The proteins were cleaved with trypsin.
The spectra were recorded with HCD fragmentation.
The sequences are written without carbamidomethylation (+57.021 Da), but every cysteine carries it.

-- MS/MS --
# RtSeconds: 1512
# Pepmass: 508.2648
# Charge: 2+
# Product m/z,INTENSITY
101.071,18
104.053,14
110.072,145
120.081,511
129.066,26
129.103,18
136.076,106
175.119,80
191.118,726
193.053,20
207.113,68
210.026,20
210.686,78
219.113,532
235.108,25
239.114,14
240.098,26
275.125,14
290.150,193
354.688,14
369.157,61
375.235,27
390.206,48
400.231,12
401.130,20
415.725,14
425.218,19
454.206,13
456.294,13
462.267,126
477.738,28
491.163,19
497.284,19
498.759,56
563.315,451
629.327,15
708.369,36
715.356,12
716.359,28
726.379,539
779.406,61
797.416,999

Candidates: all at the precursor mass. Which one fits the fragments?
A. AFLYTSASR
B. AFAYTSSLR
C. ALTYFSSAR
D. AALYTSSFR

B. Series b and y, matched ions: 3 for A, 8 for B, 1 for C and 1 for D.

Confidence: 99%
Explained peaks: imm F at 120.08 | imm Y at 136.08 | y1 at 175.12 | a2 at 191.12 | int. AY-CO at 207.11 | b2 at 219.11 | int. AY at 235.11 | b3 at 290.15 | y6-H2O++ at 354.69 | y3 at 375.24 | y7-H2O++ at 390.21 | y4 at 462.27 | y5 at 563.32 | y6-H2O at 708.37 | y6 at 726.38 | y7-H2O at 779.41 | y7 at 797.42